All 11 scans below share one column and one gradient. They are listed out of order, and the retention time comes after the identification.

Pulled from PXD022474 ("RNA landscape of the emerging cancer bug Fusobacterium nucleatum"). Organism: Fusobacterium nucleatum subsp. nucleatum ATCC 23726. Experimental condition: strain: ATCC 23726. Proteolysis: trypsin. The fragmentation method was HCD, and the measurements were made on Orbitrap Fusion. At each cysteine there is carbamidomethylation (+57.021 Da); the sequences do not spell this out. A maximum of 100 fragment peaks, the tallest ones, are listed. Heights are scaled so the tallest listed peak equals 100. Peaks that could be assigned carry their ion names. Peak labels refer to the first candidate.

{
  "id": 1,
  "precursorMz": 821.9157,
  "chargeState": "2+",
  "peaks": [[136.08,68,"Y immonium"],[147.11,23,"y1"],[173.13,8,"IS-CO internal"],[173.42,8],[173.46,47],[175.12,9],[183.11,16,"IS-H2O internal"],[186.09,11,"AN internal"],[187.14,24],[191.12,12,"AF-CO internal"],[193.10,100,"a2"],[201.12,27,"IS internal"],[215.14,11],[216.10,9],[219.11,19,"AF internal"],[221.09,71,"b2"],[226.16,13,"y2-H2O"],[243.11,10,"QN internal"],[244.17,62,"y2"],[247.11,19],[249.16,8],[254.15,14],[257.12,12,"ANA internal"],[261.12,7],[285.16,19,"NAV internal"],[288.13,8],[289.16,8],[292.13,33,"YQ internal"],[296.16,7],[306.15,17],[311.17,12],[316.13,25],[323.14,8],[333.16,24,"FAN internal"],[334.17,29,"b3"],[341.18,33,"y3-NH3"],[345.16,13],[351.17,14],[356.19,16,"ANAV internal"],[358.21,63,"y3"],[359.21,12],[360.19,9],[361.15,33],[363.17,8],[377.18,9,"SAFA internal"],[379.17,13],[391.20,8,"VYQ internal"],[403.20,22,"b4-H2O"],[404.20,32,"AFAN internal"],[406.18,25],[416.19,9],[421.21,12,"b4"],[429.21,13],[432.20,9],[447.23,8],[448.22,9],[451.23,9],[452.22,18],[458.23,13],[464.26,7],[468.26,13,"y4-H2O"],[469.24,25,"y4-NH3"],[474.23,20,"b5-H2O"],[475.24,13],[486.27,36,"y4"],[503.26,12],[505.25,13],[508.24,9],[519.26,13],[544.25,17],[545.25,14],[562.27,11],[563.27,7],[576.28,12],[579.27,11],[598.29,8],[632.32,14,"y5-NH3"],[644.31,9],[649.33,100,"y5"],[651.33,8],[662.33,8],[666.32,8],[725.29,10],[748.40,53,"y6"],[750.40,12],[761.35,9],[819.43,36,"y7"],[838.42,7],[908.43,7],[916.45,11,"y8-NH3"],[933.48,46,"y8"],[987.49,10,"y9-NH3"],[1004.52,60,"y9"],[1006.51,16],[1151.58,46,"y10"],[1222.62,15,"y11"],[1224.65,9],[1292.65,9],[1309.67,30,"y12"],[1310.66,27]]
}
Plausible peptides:
* GYISAFANAVYQNPK, 0.99
Retention time: 30.9 min

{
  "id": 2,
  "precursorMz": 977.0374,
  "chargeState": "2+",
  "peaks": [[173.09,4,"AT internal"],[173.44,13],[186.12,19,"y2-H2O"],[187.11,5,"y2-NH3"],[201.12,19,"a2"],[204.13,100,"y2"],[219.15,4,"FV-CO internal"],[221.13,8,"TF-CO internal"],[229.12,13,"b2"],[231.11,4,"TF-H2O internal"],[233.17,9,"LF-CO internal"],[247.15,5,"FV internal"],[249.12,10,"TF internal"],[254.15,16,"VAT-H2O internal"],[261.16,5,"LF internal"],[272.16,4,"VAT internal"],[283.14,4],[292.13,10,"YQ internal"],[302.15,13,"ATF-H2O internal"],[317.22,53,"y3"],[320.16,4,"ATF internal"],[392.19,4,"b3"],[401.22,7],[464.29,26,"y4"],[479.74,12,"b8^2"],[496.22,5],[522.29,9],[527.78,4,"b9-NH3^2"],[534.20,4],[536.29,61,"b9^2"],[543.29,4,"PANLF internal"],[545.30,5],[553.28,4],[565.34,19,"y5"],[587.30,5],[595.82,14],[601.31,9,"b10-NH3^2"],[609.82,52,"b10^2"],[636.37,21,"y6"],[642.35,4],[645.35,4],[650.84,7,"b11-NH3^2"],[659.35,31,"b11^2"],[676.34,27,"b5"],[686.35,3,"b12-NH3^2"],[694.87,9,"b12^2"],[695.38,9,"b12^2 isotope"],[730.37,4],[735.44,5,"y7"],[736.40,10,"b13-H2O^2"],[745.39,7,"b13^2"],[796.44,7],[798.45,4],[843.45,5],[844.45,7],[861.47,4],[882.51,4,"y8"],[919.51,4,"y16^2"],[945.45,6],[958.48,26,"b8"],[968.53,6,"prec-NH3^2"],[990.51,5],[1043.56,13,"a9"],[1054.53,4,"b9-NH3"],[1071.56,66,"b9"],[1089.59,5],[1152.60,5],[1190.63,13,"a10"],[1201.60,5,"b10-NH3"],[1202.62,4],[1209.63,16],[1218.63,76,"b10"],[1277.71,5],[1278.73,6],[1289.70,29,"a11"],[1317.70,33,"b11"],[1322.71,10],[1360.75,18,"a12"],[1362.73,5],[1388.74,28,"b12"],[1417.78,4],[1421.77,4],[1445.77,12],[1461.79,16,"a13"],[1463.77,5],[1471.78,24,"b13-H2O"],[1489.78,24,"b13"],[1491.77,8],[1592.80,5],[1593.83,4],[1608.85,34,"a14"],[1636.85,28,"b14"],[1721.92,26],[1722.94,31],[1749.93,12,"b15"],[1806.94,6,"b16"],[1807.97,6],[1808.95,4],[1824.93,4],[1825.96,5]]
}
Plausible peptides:
* DIYQRPANLFVATFIGK, 0.99
Retention time: 35.4 min

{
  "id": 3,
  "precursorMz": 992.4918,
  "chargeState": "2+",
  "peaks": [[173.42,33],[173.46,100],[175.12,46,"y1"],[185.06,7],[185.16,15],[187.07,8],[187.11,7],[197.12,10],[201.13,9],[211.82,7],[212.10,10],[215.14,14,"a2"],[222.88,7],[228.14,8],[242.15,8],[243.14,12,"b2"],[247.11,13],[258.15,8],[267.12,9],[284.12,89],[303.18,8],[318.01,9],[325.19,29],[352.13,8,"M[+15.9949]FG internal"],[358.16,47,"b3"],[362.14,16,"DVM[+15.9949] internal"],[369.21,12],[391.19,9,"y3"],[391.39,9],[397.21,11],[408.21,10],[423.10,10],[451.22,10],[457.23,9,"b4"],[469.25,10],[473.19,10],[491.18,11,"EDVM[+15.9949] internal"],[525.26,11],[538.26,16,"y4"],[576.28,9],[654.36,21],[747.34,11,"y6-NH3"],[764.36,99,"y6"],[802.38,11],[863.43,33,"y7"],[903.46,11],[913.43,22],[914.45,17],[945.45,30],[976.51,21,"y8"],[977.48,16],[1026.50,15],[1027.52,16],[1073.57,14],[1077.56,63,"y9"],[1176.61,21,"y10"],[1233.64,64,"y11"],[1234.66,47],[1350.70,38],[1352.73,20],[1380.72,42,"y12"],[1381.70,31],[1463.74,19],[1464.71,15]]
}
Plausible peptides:
* IEDVM[+15.9949]FGVTIVPEFTDR, 0.99
Retention time: 35.3 min

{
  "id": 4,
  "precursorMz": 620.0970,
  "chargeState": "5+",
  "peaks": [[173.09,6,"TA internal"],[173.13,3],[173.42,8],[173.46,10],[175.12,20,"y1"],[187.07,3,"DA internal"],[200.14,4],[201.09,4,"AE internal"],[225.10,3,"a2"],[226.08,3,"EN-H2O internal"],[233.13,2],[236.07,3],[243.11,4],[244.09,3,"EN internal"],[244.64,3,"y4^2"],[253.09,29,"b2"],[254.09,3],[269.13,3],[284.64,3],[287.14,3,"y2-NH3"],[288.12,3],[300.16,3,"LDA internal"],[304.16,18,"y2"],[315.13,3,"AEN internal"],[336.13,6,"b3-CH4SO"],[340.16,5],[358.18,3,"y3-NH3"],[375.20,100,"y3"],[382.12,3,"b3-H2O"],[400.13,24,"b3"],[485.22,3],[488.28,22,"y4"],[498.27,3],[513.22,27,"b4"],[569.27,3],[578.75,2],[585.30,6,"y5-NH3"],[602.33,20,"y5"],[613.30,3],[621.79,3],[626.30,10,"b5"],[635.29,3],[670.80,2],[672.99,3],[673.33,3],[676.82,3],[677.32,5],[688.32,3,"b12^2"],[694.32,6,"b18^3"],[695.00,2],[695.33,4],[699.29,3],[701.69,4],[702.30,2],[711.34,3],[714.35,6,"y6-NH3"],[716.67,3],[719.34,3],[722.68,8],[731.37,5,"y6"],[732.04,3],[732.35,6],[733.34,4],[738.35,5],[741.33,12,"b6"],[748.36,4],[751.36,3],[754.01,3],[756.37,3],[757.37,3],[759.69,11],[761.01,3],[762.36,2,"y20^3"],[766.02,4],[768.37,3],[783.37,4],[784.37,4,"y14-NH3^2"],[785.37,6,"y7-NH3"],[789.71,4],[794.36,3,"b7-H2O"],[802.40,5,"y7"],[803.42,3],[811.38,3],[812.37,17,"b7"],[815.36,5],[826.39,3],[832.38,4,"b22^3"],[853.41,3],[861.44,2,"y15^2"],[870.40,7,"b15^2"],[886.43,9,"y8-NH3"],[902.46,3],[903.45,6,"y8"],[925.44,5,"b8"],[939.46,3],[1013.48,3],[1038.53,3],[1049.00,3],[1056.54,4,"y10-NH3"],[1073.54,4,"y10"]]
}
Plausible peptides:
* DHM[+15.9949]ILDALTDAYHNIHM[+15.9949]GITAENIAER, 0.99
Retention time: 32.6 min

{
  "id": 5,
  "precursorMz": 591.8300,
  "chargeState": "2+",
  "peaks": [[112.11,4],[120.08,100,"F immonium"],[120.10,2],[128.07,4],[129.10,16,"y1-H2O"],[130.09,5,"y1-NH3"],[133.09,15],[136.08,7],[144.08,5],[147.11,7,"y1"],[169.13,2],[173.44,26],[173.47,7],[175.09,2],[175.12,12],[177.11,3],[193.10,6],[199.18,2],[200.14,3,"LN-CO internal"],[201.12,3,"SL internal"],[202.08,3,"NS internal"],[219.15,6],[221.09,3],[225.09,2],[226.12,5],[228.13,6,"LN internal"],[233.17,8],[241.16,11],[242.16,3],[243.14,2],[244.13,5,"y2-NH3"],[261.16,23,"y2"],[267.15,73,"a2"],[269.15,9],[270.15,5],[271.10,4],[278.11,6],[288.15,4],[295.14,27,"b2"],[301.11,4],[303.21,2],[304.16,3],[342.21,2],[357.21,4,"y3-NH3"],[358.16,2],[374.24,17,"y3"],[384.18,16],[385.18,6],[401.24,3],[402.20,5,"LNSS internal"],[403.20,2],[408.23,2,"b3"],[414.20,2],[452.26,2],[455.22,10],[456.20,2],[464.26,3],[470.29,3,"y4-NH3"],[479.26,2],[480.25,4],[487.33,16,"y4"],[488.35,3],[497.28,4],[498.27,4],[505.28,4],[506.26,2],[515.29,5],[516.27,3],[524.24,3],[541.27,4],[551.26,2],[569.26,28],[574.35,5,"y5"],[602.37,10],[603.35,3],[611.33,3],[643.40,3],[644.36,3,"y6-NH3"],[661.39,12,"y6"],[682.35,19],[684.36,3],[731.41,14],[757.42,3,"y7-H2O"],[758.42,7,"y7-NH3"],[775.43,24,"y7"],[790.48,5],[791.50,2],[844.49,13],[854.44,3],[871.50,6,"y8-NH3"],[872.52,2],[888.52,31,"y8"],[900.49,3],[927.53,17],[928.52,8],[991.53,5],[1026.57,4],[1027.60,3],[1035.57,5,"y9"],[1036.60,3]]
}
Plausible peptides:
* FFLNSSLLNK, 0.99
Retention time: 32.5 min

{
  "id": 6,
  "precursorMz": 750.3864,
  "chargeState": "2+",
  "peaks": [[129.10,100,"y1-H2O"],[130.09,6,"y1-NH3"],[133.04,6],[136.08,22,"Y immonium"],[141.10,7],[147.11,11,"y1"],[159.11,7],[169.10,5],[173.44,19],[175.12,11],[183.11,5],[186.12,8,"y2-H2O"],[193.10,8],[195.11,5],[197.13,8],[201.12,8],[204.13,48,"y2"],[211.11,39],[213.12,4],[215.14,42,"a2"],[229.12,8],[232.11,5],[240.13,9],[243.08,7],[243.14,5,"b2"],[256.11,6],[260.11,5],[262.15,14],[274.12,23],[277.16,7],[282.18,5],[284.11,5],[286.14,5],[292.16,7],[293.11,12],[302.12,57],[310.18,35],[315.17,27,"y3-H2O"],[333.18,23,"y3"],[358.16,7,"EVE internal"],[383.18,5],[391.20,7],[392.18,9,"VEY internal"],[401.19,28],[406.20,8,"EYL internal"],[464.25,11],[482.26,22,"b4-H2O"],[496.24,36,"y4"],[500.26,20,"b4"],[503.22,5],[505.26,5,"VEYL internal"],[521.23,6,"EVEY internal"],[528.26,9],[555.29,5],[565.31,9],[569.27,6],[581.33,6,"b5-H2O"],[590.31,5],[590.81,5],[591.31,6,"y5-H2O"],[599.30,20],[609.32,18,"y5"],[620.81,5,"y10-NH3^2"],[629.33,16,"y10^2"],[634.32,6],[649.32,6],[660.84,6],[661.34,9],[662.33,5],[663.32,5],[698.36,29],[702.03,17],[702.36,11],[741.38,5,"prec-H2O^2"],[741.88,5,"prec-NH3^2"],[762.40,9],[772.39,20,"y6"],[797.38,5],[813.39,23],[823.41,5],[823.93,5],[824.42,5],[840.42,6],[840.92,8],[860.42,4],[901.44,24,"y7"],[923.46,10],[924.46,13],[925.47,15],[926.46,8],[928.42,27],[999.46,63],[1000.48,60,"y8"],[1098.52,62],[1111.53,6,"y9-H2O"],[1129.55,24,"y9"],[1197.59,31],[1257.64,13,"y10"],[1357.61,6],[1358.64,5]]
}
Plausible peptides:
* EIKEVEYLYEGK, 0.99
Retention time: 26.4 min

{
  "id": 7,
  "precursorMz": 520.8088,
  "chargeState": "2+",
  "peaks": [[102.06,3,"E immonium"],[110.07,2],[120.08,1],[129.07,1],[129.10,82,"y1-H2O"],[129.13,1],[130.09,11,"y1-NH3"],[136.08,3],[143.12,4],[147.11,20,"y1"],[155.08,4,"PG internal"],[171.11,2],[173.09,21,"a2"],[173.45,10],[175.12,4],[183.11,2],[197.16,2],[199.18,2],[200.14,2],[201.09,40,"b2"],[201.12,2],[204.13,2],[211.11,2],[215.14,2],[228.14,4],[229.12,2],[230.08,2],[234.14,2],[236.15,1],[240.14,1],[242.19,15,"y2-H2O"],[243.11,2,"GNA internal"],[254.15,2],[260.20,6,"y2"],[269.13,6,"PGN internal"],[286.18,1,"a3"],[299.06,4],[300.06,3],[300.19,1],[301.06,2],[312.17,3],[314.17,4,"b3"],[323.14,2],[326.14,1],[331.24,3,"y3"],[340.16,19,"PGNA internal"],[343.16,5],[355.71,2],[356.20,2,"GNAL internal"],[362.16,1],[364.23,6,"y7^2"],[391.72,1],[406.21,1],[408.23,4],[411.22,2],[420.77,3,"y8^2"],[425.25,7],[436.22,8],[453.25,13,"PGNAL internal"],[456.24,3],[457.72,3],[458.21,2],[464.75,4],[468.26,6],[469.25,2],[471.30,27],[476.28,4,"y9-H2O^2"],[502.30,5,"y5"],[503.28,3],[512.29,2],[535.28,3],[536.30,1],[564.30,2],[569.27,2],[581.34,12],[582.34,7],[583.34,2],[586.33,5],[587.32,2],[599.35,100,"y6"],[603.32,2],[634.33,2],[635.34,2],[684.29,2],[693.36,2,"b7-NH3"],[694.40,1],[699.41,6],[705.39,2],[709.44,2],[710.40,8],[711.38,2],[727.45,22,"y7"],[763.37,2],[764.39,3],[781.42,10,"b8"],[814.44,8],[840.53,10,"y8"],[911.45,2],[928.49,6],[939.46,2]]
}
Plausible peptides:
* AEIKPGNALK, 0.99
Probably co-isolated: INDLDPAKR, 2+, precursor 521.29. Ions: 175.12 -> y1, 228.14 -> b2, 343.16 -> b3, 456.24 -> b4, 471.30 -> y4, 586.33 -> y5, 814.44 -> y7, 928.49 -> y8
Retention time: 19.1 min

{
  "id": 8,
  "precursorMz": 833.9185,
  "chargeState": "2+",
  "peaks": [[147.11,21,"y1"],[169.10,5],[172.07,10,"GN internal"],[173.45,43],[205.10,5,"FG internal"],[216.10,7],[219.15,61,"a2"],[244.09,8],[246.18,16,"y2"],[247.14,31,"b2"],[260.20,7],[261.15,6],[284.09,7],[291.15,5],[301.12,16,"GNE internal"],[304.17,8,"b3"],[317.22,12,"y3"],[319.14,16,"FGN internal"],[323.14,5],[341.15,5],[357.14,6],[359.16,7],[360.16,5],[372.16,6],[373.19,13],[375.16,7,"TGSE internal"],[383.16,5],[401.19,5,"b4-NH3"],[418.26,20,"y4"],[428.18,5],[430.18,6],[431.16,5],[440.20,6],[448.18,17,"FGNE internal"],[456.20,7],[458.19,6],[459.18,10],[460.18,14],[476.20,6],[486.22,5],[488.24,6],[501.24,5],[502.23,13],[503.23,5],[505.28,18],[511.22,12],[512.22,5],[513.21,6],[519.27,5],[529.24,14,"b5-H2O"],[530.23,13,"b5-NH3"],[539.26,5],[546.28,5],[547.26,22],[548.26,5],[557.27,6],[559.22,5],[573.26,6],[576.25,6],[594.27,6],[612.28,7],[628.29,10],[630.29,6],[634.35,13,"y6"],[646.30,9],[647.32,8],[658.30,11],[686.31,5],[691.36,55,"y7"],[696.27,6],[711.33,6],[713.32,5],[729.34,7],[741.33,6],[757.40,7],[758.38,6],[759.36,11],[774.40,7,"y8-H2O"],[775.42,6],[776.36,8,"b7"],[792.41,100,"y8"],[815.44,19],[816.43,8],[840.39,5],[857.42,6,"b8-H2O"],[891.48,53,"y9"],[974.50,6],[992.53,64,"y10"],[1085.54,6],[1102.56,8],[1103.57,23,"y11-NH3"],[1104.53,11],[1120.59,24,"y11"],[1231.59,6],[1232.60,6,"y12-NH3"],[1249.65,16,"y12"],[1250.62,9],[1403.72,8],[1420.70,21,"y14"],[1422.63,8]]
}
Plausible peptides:
* VFGNEQTVTGSETAVK, 0.99
Retention time: 23.5 min

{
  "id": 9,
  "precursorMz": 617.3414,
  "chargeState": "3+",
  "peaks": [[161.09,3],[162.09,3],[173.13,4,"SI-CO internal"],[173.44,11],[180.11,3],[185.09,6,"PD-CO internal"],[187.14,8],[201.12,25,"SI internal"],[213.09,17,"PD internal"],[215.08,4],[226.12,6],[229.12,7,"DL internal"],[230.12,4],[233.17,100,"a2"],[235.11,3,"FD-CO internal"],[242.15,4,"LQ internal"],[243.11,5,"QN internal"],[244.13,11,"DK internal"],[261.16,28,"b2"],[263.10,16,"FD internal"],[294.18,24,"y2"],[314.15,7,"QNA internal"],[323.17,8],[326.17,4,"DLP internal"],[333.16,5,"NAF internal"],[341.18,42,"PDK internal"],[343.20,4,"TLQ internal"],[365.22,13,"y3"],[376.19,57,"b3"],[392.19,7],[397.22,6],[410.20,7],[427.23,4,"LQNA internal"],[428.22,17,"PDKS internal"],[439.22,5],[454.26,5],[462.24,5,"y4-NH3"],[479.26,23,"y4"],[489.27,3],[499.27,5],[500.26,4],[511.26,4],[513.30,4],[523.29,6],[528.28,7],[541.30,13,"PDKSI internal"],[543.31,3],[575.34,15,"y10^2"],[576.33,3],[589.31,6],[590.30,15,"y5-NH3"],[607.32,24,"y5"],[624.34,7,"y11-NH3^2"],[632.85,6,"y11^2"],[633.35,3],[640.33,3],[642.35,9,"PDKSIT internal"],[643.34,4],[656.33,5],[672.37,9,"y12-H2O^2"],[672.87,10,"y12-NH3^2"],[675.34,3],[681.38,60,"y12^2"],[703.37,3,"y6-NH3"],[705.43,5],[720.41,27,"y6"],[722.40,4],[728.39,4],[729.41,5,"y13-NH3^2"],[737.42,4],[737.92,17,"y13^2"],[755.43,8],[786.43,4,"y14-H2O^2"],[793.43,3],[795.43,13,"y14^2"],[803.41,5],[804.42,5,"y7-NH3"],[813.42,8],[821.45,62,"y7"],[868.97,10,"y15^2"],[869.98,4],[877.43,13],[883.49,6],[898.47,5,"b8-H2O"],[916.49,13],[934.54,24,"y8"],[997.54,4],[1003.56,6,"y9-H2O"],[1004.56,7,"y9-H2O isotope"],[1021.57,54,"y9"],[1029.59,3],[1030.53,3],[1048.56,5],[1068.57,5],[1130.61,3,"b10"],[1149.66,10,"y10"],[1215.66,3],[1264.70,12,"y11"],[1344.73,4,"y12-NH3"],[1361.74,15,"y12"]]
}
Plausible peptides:
* LFDLPDKSITLQNAFK, 0.99
Retention time: 32.8 min

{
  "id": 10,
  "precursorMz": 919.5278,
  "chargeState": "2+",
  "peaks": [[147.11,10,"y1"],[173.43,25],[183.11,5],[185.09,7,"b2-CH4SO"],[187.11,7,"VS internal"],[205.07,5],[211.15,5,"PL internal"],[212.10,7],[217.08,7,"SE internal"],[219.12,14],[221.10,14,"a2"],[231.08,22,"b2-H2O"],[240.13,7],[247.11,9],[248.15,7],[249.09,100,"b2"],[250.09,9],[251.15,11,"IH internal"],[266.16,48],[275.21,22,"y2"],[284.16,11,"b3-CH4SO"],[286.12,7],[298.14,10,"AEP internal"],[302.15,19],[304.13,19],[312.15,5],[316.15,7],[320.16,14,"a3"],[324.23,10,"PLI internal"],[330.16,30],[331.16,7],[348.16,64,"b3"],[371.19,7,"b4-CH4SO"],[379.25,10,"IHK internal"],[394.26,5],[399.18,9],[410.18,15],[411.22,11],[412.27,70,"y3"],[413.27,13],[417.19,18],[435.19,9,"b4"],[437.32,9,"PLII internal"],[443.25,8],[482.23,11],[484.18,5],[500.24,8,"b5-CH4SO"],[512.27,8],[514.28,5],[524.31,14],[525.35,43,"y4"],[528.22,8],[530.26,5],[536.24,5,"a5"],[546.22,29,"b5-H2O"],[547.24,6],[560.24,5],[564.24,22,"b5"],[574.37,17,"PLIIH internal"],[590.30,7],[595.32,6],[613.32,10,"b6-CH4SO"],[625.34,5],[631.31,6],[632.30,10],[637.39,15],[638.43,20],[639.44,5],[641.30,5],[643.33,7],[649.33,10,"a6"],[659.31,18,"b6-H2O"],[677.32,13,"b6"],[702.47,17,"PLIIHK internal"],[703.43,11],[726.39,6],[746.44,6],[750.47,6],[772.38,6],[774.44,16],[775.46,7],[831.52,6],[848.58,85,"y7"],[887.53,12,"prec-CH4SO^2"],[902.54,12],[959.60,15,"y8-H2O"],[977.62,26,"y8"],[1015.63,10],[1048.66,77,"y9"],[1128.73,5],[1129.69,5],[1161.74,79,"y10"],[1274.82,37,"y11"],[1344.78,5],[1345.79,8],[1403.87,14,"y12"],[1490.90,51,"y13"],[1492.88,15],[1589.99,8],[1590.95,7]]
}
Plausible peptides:
* M[+15.9949]TVSEIIAEPLIIHKK, 0.99
Retention time: 28.5 min

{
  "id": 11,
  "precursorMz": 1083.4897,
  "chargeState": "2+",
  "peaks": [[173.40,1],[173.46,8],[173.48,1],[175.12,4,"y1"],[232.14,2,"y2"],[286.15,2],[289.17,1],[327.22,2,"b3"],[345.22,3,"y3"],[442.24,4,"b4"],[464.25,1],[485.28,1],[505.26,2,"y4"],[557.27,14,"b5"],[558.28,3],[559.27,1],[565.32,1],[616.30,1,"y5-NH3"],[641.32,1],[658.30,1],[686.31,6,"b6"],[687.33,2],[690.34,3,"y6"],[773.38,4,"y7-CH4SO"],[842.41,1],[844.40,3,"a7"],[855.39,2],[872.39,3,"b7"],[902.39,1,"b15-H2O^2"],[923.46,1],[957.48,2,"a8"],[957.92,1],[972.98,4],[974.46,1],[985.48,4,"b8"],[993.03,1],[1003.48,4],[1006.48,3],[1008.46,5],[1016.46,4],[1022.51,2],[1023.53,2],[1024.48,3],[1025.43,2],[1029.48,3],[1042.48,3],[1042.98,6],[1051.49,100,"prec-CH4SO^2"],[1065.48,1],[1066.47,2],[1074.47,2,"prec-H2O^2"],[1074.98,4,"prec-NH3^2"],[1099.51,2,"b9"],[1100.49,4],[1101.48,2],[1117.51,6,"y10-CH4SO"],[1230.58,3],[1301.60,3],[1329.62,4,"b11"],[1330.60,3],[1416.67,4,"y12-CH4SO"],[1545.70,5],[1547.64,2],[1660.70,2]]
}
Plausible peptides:
* LGRDDEWLNTEM[+15.9949]GQCLGR, 0.99
Retention time: 26.5 min